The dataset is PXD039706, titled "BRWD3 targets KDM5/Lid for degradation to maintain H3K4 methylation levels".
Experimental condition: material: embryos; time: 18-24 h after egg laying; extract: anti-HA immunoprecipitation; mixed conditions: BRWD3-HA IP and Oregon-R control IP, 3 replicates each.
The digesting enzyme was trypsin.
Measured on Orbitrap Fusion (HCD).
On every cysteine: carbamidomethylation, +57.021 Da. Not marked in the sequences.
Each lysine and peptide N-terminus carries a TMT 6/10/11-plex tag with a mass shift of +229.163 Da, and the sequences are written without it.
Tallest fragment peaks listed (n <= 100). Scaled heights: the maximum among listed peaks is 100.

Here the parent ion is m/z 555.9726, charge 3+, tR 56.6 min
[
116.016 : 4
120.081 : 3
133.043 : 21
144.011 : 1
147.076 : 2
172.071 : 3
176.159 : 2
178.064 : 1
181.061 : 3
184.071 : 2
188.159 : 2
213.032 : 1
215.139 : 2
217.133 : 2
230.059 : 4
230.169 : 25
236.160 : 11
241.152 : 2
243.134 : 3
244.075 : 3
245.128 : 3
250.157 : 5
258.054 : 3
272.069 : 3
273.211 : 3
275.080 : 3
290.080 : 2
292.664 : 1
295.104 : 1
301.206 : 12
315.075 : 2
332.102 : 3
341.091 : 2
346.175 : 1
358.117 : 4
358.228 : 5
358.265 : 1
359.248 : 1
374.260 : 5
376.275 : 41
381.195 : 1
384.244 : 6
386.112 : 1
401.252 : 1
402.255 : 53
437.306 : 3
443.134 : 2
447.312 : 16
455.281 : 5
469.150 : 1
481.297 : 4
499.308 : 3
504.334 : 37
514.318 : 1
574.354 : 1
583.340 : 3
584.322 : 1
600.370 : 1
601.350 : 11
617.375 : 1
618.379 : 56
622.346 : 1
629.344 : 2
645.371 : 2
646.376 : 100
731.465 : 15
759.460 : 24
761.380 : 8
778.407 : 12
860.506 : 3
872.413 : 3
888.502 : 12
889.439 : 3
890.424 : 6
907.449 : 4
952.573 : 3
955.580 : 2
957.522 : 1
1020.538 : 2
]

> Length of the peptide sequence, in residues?
Number of residues: 11.

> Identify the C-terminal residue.
K (lysine).

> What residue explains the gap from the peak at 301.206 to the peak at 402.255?
Difference 101.049, in line with threonine (T) (residue mass 101.048).

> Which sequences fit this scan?
ATPFIECNGAK
Confidence in the match: 0.99

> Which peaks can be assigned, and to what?
120.08 -> F immonium, 133.04 -> C(cam) immonium, 172.07 -> internal NG, 215.14 -> internal IE-CO, 217.13 -> internal PF-CO, 230.17 -> tag ion, 243.13 -> internal IE, 245.13 -> internal PF, 272.07 -> internal EC-H2O, 273.21 -> a1, 275.08 -> internal CN, 290.08 -> internal EC, 301.21 -> b1, 332.10 -> internal CNG, 346.18 -> internal TPF, 358.27 -> y1-H2O, 359.25 -> y1-NH3, 374.26 -> a2, 376.28 -> y1, 381.20 -> y5-NH3++, 384.24 -> b2-H2O, 402.26 -> b2, 447.31 -> y2, 481.30 -> b3-H2O, 499.31 -> b3, 504.33 -> y3, 600.37 -> y4-H2O, 601.35 -> y4-NH3, 618.38 -> y4, 646.38 -> b4, 731.47 -> a5, 759.46 -> b5, 761.38 -> y5-NH3, 778.41 -> y5, 860.51 -> a6, 888.50 -> b6, 889.44 -> y6-H2O, 890.42 -> y6-NH3, 907.45 -> y6, 1020.54 -> y7